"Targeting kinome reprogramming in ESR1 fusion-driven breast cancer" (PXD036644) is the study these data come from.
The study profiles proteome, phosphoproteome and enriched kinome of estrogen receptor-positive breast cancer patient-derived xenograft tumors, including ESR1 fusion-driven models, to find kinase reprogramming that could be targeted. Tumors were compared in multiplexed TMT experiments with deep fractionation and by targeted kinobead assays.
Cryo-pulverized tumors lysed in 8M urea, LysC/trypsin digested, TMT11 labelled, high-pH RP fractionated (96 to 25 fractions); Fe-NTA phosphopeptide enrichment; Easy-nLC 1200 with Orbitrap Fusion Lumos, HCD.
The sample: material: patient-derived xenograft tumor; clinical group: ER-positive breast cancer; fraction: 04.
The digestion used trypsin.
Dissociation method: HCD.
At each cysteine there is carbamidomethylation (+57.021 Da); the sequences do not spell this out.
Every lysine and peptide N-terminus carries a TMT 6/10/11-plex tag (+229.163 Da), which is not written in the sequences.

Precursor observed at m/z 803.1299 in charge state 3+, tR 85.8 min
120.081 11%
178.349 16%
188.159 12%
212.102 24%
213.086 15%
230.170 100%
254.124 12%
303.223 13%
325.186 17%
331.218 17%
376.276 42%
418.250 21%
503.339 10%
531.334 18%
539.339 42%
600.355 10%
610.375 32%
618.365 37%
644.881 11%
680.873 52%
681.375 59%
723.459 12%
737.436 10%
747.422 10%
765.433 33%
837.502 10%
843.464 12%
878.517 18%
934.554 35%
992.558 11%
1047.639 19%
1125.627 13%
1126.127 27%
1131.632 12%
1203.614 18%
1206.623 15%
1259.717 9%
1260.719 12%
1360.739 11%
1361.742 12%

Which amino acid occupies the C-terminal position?
K (lysine).

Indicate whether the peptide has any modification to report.
No.

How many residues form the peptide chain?
17 residues.

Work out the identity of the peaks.
376.276 y1 +K, 539.339 y2 +Y, 610.375 y3 +A, 723.459 y4 +L, 837.502 y5 +N, 934.554 y6 +P, 1047.639 y7 +L, 1259.717 y9 +PD, 331.218 b1 +T, 418.250 b2 +S, 531.334 b3 +L, 618.365 b4 +S, 765.433 b5 +F, 878.517 b6 +L, 992.558 b7 +N, 1360.739 b10 +RPD, 680.873 b10++, 600.355 b4-H2O, 747.422 b5-H2O, 1131.632 b8-NH3, 303.223 a1, 503.339 a3, 737.436 a5, 212.102 internal PN, 213.086 internal PD, 325.186 internal LPN, 120.081 immonium F, 230.170 cleaved tag, 681.375 b10++ M+1, 1260.719 y9 M+1, 1361.742 b10 M+1

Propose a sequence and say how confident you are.
TSLSFLNRPDLPNLAYK
Reliability: confident

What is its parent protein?
Palmitoyl-protein thioesterase ABHD10, mitochondrial (ABHD10, Q9NUJ1, Homo sapiens), residues 53 to 69.

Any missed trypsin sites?
There are none.

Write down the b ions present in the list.
b1, b2, b3, b4, b5, b6, b7 and b10.

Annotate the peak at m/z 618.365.
That's b4 at m/z 618.365, in other words the first 4 residues (TSLS), charge 1+.